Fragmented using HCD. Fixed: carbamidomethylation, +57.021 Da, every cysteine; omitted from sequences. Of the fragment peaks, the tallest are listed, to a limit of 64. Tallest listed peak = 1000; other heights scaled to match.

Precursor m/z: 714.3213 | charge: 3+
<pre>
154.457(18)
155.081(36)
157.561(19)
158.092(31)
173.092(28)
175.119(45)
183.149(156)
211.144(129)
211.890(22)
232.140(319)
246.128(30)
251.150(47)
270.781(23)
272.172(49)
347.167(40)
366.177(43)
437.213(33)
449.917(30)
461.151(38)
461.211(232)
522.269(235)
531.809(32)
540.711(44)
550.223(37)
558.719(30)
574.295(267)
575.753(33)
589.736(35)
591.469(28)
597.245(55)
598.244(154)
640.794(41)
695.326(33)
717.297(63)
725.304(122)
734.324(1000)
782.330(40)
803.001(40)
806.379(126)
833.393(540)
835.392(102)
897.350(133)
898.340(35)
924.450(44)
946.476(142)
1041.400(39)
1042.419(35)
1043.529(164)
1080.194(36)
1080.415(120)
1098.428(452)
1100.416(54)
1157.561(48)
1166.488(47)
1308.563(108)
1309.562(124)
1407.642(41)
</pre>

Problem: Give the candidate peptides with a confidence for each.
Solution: LHDACQGDSGGPLVCLNDGR
Confidence: 0.99

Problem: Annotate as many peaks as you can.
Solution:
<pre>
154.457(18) unassigned
155.081(36) internal-GP
157.561(19) unassigned
158.092(31) y1-NH3
173.092(28) unassigned
175.119(45) y1
183.149(156) internal-PL-CO
211.144(129) internal-PL
211.890(22) unassigned
232.140(319) y2
246.128(30) unassigned
251.150(47) b2
270.781(23) unassigned
272.172(49) unassigned
347.167(40) y3
366.177(43) b3
437.213(33) b4
449.917(30) unassigned
461.151(38) unassigned
461.211(232) y4
522.269(235) y9++
531.809(32) unassigned
540.711(44) b11-H2O++
550.223(37) unassigned
558.719(30) unassigned
574.295(267) y5
575.753(33) unassigned
589.736(35) b12-NH3++
591.469(28) unassigned
597.245(55) b5
598.244(154) b12++
640.794(41) unassigned
695.326(33) unassigned
717.297(63) y6-NH3
725.304(122) b6
734.324(1000) y6
782.330(40) b7
803.001(40) unassigned
806.379(126) unassigned
833.393(540) y7
835.392(102) unassigned
897.350(133) b8
898.340(35) unassigned
924.450(44) unassigned
946.476(142) y8
1041.400(39) b10
1042.419(35) unassigned
1043.529(164) y9
1080.194(36) unassigned
1080.415(120) b11-H2O
1098.428(452) b11
1100.416(54) unassigned
1157.561(48) unassigned
1166.488(47) unassigned
1308.563(108) b13
1309.562(124) b13 13C
1407.642(41) b14
</pre>

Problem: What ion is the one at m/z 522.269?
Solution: m/z 522.269 is y9++: the last 9 residues (PLVCLNDGR), charge 2+.